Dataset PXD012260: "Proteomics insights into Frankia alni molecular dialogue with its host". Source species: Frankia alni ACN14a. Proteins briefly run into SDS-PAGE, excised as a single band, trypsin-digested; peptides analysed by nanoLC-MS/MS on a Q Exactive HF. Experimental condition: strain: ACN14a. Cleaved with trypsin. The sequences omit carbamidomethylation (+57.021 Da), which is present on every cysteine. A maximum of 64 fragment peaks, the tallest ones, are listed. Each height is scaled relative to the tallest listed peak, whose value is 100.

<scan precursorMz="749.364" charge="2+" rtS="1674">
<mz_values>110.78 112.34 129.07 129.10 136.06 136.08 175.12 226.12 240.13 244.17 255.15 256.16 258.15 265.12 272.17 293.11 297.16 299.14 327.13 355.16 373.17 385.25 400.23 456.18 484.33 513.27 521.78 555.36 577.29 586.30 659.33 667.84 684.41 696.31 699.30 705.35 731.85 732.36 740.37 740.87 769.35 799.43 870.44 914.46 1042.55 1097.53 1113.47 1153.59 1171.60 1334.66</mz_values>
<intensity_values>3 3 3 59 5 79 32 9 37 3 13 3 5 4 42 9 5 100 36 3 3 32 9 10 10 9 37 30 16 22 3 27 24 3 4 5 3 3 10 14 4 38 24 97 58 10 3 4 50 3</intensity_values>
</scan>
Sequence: YYEKDDEAVLPR
Probability correct: 99%
Modified residues: none | Calculated mass: 1496.7147 Da | Share of listed intensity explained: 82% | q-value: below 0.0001 | Organism: Frankia alni | Neutral mass: 1496.713 Da | Order not fixed by the main ion series: none
Explained peaks: a_2 = 299.14, y_8 = 914.46, immonium Y = 136.08, y_9 = 1042.55, y_10 = 1171.60, y_2 = 272.17, y_7 = 799.43, y_9++ = 521.78, EK-H2O internal = 240.13, b_2 = 327.13, y_1 = 175.12, y_3 = 385.25, y_5 = 555.36, y_11++ = 667.84, y_6 = 684.41, y_10++ = 586.30, y_10-H2O++ = 577.29, y_2-NH3 = 255.15, y_4 = 484.33, b_3 = 456.18, y_9-NH3++ = 513.27, YE internal = 293.11, EK internal = 258.15, b_5 = 699.30, YE-CO internal = 265.12, y_10-H2O = 1153.59, y_11 = 1334.66, EKD internal = 373.17, b_9 = 1113.47, y_11-NH3++ = 659.33